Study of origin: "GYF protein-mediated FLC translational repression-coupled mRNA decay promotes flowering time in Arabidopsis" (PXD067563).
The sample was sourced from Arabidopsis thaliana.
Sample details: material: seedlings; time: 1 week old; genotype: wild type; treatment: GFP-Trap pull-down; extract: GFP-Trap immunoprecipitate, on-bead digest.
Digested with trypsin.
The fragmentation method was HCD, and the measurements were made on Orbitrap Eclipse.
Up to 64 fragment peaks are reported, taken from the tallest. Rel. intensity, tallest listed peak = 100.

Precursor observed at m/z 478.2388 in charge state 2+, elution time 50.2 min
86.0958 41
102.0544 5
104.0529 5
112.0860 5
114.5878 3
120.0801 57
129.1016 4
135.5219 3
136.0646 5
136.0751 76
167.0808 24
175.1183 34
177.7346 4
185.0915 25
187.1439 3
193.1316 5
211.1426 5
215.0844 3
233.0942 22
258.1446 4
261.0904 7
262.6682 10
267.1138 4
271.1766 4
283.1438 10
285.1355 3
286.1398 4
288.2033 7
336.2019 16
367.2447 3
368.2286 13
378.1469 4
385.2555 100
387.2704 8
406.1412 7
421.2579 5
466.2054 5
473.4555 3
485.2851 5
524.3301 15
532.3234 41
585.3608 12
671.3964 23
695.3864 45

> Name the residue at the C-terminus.
Arginine, R.

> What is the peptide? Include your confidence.
- EMYFPIR [near certain]

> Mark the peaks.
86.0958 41 imm(L/I)
102.0544 5 a1
104.0529 5 imm(M)
112.0860 5 imm(R-17)
114.5878 3 unassigned
120.0801 57 imm(F)
129.1016 4 unassigned
135.5219 3 unassigned
136.0646 5 unassigned
136.0751 76 imm(Y)
167.0808 24 unassigned
175.1183 34 y1
177.7346 4 unassigned
185.0915 25 unassigned
187.1439 3 unassigned
193.1316 5 unassigned
211.1426 5 int. PI
215.0844 3 unassigned
233.0942 22 a2
258.1446 4 unassigned
261.0904 7 b2
262.6682 10 unassigned
267.1138 4 unassigned
271.1766 4 y2-17
283.1438 10 unassigned
285.1355 3 unassigned
286.1398 4 unassigned
288.2033 7 y2
336.2019 16 unassigned
367.2447 3 y3-18
368.2286 13 y3-17
378.1469 4 unassigned
385.2555 100 y3
387.2704 8 unassigned
406.1412 7 b3-18
421.2579 5 unassigned
466.2054 5 unassigned
473.4555 3 unassigned
485.2851 5 unassigned
524.3301 15 unassigned
532.3234 41 y4
585.3608 12 unassigned
671.3964 23 unassigned
695.3864 45 y5

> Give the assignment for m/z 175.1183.
m/z 175.1183 is due to y1, that is, the last residue (R), charge 1+.

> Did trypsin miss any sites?
The peptide contains none.